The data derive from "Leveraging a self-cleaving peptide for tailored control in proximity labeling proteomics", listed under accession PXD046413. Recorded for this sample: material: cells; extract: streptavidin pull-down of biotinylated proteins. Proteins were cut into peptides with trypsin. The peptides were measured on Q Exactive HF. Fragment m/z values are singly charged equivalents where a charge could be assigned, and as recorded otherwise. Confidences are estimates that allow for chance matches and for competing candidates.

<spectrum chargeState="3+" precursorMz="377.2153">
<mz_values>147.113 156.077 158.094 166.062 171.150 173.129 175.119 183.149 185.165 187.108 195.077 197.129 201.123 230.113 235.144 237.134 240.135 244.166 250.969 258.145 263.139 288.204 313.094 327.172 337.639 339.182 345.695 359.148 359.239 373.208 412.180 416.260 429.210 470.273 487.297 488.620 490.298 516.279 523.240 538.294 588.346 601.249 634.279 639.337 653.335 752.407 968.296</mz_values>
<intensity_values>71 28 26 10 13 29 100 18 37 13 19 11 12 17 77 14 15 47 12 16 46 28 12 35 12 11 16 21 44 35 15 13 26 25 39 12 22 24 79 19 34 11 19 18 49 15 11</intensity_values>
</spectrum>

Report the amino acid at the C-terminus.
That is arginine (R).

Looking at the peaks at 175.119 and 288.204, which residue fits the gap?
The spacing of 113.085 matches leucine or isoleucine (L/I), whose residue mass is 113.084.

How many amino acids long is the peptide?
10 residues.

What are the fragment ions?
[(175.119, "y1"), (263.139, "b5-NH3^2"), (359.239, "y3"), (487.297, "y4"), (588.346, "y5"), (288.204, "y2"), (429.210, "b4"), (158.094, "y1-NH3"), (470.273, "y4-NH3"), (258.145, "b2"), (412.180, "b4-NH3"), (240.135, "b2-H2O")]

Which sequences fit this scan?
KENGITQALR
Estimated confidence: 99%
Lower-ranked matches: none found